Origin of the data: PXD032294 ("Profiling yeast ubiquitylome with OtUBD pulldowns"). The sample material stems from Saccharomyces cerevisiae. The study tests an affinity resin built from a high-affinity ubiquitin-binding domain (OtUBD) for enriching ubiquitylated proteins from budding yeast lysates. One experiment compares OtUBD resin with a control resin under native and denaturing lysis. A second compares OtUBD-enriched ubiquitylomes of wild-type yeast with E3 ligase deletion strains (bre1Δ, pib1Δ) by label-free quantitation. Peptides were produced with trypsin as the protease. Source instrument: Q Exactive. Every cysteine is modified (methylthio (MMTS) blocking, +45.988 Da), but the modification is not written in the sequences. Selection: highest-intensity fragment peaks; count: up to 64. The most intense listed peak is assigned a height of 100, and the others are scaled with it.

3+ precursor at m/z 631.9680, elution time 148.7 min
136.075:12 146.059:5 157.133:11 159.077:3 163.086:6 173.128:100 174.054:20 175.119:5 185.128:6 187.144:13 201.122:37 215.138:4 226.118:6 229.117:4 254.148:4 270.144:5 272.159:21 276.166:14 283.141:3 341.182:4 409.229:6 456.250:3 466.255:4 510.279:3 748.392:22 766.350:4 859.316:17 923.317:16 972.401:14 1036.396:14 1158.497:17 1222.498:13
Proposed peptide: SIALSSISVLCEDAHM(ox)R
P(correct): 90%
PTMs: oxidation on M16
Theoretical neutral mass: 1892.8794 Da
Precursor error: +1.4 ppm
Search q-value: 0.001
Protein: Synchronized import protein 1 (SYO1, Q07395)
Taxon: Saccharomyces cerevisiae
Observed mass: 1892.882 Da
Residues whose order the peaks leave open: S1-I2, L4-I7, S8-V9, C11-M16
Peak identities: y1+ 175.119, y7+ 923.317, y8+ 1036.396, y10+ 1222.498, b2+ 201.122, b3+ 272.159, y7-CH4SO+ 859.316, y8-CH4SO+ 972.401, y10-CH4SO+ 1158.497, b3-H2O+ 254.148, a2+ 173.128, internal-IA-CO 157.133, internal-IA 185.128